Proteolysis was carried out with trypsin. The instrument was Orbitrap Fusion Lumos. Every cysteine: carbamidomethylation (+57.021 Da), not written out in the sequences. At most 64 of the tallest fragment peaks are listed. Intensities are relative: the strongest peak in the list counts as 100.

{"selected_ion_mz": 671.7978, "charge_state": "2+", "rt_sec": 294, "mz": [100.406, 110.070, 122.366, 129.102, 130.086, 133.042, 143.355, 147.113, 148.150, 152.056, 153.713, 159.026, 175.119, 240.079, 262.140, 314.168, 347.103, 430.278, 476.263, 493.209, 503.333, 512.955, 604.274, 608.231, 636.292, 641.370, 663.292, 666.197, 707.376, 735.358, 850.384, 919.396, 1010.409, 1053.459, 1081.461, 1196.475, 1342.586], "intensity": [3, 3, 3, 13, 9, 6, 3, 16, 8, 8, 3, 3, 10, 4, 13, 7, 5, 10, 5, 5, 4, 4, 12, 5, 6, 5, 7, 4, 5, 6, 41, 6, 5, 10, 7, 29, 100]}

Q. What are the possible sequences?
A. RYGVCVDCADK (almost certain, 99%)

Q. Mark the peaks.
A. 147.11 = y1; 262.14 = y2; 493.21 = y4; 608.23 = y5; 476.26 = b4; 636.29 = b5; 735.36 = b6; 850.38 = b7; 1010.41 = b8; 1081.46 = b9; 1196.48 = b10; 129.10 = y1-H2O; 130.09 = y1-NH3; 1053.46 = a9; 663.29 = precursor-NH3++; 1342.59 = precursor; 347.10 = DCA internal; 133.04 = immonium C(cam)

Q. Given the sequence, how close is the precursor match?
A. The deviation from the calculated m/z of 671.7976 is +0.4 ppm.

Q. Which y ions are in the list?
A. y1, y2, y4 and y5.